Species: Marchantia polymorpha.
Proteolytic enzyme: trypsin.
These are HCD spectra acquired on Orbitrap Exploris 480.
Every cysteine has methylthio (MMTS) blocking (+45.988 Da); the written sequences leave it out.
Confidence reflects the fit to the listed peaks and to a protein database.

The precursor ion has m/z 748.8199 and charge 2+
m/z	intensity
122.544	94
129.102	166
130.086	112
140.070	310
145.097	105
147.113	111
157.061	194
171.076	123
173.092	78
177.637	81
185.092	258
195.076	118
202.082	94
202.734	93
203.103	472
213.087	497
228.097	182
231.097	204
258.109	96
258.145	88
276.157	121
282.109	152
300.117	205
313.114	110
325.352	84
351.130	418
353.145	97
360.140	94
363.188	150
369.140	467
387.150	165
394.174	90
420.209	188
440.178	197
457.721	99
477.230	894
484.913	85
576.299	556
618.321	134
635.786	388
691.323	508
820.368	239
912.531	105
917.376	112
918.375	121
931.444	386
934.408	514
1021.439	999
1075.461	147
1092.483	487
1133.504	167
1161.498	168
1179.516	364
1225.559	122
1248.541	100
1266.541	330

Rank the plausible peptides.
ETSSASNEDVGGSEK
Reliability: very strong, 99%
Other possibilities: -

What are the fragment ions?
147.11 y1, 276.16 y2, 363.19 y3, 420.21 y4, 477.23 y5, 576.30 y6, 691.32 y7, 820.37 y8, 934.41 y9, 1021.44 y10, 1092.48 y11, 1179.52 y12, 1266.54 y13, 231.10 b2, 129.10 y1-H2O, 130.09 y1-NH3, 258.15 y2-H2O, 917.38 y9-NH3, 1075.46 y11-NH3, 1161.50 y12-H2O, 1248.54 y13-H2O, 213.09 b2-H2O, 300.12 b3-H2O, 387.15 b4-H2O, 203.10 a2, 202.08 internal-SN, 918.38 y9-NH3 isotope